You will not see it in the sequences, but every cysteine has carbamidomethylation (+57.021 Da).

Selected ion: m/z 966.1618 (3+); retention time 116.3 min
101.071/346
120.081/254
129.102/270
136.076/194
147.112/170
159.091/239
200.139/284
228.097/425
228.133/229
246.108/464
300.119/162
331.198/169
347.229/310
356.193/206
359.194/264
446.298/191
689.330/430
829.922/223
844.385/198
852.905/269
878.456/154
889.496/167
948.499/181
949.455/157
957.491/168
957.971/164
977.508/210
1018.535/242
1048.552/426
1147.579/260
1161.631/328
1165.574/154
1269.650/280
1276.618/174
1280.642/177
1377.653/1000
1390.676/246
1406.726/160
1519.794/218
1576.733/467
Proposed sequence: SSALPPLDMPLGGVALPDSLPDYVEQSK (low, 60%)
Observed mass: 2895.464 Da
Labelled peaks:
imm Q 101.071
y1-H2O 129.102
imm Y 136.076
y1 147.112
b3-H2O 228.097
b3 246.108
internal-PDS 300.119
a4 331.198
b4 359.194
y12²⁺ 689.330
y10 1165.574
y24²⁺ 1269.650
y12 1377.653
b15 1406.726
Probable co-eluting peptide: NLQGENEEEDSGAIVTVK (2+), giving b2 228.133, y3 347.229, b3 356.193, y4 446.298, y9 889.496, y10 1018.535, y11 1147.579, y12 1276.618, y13 1390.676, y15 1576.733

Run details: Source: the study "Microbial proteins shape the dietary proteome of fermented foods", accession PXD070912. Sample conditions: material: tempeh; extract: SDS lysate, S-Trap tryptic peptides. The digesting enzyme was trypsin. Instrument: Orbitrap Exploris 480; fragmentation: HCD.